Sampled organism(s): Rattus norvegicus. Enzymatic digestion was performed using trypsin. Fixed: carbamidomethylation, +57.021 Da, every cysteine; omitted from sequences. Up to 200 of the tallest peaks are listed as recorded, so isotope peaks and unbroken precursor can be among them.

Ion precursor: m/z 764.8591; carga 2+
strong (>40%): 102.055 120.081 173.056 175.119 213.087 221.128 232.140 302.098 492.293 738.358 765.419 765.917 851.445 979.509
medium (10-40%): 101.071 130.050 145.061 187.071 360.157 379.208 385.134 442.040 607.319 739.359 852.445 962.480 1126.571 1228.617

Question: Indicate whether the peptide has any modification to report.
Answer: Yes, the peptide is modified: deamidation on N9.

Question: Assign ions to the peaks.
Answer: y1 175.119 | y2 232.140 | y3 379.208 | y4 492.293 | y5 607.319 | y6 738.358 | y7 851.445 | y8 979.509 | y9 1126.571 | b2 173.056 | b3 302.098 | y8-17 962.480 | b4-18 385.134 | a2 145.061 | internal GE 187.071 | internal LMN(deam) 360.157 | Q immonium 101.071 | E immonium 102.055 | F immonium 120.081 | y6 iso1 739.359 | y7 iso1 852.445

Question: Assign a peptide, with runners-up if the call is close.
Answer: DGETFQLMN(deam)LFGR (confident)

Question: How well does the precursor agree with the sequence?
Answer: m/z (calc) = 764.8587; error = +0.6 ppm.

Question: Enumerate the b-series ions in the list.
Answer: b2 and b3.